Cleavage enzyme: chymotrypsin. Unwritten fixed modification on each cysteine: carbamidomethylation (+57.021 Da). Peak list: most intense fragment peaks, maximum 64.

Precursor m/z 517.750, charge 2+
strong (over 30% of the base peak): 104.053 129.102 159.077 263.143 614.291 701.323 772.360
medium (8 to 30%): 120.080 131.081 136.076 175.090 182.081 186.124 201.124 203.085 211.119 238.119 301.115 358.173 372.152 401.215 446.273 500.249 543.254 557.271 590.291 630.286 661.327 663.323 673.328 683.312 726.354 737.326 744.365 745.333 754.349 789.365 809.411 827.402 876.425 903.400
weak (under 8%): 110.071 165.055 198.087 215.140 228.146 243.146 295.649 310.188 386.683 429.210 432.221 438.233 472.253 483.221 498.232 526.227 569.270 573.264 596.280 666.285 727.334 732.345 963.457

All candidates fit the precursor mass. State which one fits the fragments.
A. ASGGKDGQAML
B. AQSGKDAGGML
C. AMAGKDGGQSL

A
b and y ions matched to peaks: 10 for A, 7 for B and 3 for C.

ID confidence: confident
Ion assignments: 263.143 y_2; 876.425 y_9; 963.457 y_10; 159.077 b_2; 401.215 b_5; 573.264 b_7; 701.323 b_8; 772.360 b_9; 386.683 b_9^2+; 903.400 b_10; 744.365 y_7-18; 198.087 b_3-18; 498.232 b_6-18; 683.312 b_8-18; 754.349 b_9-18; 131.081 a_2; 673.328 a_8; 175.090 internal AM-28; 186.124 internal GK; 203.085 internal AM; 243.146 internal GGK; 301.115 internal DGQ; 358.173 internal GGKD; 372.152 internal DGQA; 429.210 internal KDGQ; 104.053 immonium M